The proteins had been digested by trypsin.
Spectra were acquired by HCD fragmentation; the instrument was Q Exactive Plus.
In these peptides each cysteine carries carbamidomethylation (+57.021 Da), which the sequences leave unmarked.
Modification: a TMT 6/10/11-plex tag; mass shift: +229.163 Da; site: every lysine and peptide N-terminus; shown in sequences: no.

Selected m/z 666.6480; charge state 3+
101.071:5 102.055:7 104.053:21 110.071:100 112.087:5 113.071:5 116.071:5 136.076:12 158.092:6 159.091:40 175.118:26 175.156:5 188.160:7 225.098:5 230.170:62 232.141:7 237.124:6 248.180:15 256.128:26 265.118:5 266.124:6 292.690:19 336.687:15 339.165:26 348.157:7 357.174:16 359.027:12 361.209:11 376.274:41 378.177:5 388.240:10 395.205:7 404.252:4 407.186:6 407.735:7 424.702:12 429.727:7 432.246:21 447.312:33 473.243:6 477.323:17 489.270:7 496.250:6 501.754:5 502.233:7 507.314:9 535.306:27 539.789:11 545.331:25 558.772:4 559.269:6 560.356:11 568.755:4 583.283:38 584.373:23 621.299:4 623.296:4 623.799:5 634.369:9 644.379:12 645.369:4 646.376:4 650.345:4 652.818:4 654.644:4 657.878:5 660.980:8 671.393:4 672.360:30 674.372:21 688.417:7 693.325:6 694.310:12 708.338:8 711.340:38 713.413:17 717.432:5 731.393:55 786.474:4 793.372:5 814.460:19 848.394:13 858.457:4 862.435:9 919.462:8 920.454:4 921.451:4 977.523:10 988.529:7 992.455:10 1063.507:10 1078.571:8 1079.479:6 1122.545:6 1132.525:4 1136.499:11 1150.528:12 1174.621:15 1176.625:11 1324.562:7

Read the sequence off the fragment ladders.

The precursor sits at m/z 666.6480 with charge 3+, so the neutral mass is 1996.922 Da.

From a start of water plus a proton (19.018), the y ions read from the C-terminal end:
y1 175.118: +156.100 = R
y2 232.141: +57.023 = G
y3 395.205: +163.064 = Y
y4 496.250: +101.045 = T
y5 583.283: +87.033 = S
y6 711.340: +128.057 = Q
y7 848.394: +137.054 = H
y9 992.455: +144.061 = perhaps G + S (order unknown)
y10 1079.479: +87.024 = S
y11 1136.499: +57.020 = G
y13 1324.562: +188.063 = perhaps G + M, or S + T (order unknown)
MH+ exceeds the last y ion by 673.37, corresponding to unidentified residues

b fragments, read from the N-terminus, starting with one proton (1.007):
b1 361.209: +360.202 = M with the terminal +229.16
b2 432.246: +71.037 = A
b3 545.331: +113.085 = L/I
b4 674.372: +129.041 = E
b5 731.393: +57.021 = G
b6 862.435: +131.042 = M
b7 919.462: +57.027 = G
b9 1063.507: +144.045 = perhaps G + S (order unknown)
b10 1150.528: +87.021 = S

The complement of y 992.455 lies 57.03 from b 1063.507: G

Peptide match MALEGMGSGSHQSTYGR; calc. mass 1996.930 Da. The ladders do not distinguish L from I.

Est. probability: 99%
Assignments: 175.12: y1+, 232.14: y2+, 395.21: y3+, 496.25: y4+, 583.28: y5+, 711.34: y6+, 848.39: y7+, 424.70: y7++, 992.46: y9+, 1079.48: y10+, 1136.50: y11+, 568.76: y11++, 1324.56: y13+, 361.21: b1+, 432.25: b2+, 545.33: b3+, 674.37: b4+, 731.39: b5+, 862.44: b6+, 919.46: b7+, 1063.51: b9+, 1150.53: b10+, 708.34: b12++, 158.09: y1-NH3+, 378.18: y3-NH3+, 693.33: y6-H2O+, 694.31: y6-NH3+, 1132.53: b10-H2O+, 793.37: b14-H2O++, 404.25: a2+, 646.38: a4+, 1122.55: a10+, 660.98: precursor-NH3+++, 225.10: SH internal, 237.12: TY-CO internal, 265.12: TY internal, 266.12: HQ internal, 101.07: immonium Q, 102.06: immonium E, 104.05: immonium M, 110.07: immonium H, 112.09: immonium R-NH3, 136.08: immonium Y, 230.17: intact tag